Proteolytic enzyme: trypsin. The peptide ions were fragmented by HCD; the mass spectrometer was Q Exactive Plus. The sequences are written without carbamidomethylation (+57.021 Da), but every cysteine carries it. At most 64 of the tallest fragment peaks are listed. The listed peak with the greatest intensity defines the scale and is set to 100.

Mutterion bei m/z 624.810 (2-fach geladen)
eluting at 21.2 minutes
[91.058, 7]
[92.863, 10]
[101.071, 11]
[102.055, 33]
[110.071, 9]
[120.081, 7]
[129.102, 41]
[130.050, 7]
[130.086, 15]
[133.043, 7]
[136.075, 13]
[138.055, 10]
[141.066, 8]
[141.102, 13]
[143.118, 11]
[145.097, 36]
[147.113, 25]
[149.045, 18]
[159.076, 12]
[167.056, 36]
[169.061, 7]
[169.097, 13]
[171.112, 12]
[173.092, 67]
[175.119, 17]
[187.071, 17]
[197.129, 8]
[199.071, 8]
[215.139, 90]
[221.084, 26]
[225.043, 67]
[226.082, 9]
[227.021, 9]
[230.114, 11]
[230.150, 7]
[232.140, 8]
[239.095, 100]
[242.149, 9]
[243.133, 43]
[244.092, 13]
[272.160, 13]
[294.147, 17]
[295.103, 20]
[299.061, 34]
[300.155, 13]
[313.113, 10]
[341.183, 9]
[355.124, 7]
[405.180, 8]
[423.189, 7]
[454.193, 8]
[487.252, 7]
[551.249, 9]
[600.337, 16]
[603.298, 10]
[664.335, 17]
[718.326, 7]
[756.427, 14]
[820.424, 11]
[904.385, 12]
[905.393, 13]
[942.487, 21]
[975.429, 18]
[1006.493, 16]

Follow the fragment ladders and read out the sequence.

With m/z 624.810 and charge 2+, the precursor has a neutral mass of 1247.605 Da.

From a start of water plus a proton (19.018), the y ions read from the C-terminal end:
y1 147.113: +128.095 = K
y2 294.147: +147.034 = M(+15.99)
y3 423.189: +129.042 = E
y4 551.249: +128.060 = Q
y5 664.335: +113.086 = L/I
y ion 820.424: +156.089 = a gap that fits R, or G + V (order open)
y ion 1006.493: +186.069 = a gap that fits W, or A + D, or E + G (order open)
From: last y ion; to: whole peptide (MH+); difference: 242.12 = a gap that fits E + L/I, or K + N, or N + Q (order open)

b series | from N-terminus | start H+ (1.007):
b2 243.133: +242.126 = a gap that fits E + L/I, or K + N (order open)
b3 300.155: +57.022 = G

Joining the ladders at b 300.155 and y 820.424: 129.04 = E

Combined: [242.126]GE[156.089]LQEM(+15.99)K. These steps give only the mass of each gap. Any L could be I.

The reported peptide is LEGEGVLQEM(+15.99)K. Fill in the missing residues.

Gap 242.126 -> LE (242.127)
Gap 156.089 -> GV (156.090)
Total: 1247.607 Da calculated, 1247.605 Da from the precursor.

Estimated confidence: 99%
Fragment annotation:
* 215.139 = a2
* 243.133 = b2
* 129.102 = y1-H2O
* 102.055 = Imm-E
* 147.113 = y1
* 942.487 = y9-CH4SO
* 664.335 = y5
* 294.147 = y2
* 1006.493 = y9
* 600.337 = y5-CH4SO
* 130.086 = y1-NH3
* 756.427 = y7-CH4SO
* 272.160 = a3
* 300.155 = b3
* 244.092 = int GEG
* 101.071 = Imm-Q
* 820.424 = y7
* 226.082 = int GEG-H2O
* 551.249 = y4
* 405.180 = y3-H2O
* 423.189 = y3
* 230.150 = y2-CH4SO
* 487.252 = y4-CH4SO